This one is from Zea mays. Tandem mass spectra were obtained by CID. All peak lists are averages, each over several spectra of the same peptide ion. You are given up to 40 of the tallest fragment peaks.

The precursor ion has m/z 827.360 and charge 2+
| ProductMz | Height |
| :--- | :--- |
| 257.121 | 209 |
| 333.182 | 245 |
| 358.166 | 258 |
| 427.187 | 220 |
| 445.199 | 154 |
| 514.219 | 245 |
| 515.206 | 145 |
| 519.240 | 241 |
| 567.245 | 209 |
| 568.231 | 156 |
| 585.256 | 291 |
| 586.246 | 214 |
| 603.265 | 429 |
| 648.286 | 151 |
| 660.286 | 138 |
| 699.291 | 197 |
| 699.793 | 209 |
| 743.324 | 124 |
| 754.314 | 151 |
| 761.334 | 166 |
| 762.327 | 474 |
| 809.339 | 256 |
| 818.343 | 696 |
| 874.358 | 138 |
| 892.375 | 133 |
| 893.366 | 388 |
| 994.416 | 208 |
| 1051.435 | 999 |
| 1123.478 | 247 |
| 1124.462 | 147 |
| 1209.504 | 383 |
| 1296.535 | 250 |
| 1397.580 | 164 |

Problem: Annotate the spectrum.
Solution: y3 333.182; y5 519.240; y6 648.286; y7 762.327; y8 893.366; y9 994.416; y10 1051.435; y12 1209.504; y13 1296.535; y14 1397.580; y14(2+) 699.291; b3 257.121; b4 358.166; b5 445.199; b7 603.265; b8 660.286; b9 761.334; b10 892.375; y15-H2O(2+) 754.314; b5-H2O 427.187; b6-H2O 514.219; b6-NH3 515.206; b7-H2O 585.256; b7-NH3 586.246; b9-H2O 743.324; b10-H2O 874.358; p-H2O(2+) 818.343; y14(2+) M+1 699.793

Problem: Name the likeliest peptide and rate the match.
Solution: AGQTSSAGTMNEADGTR (confidence 99%)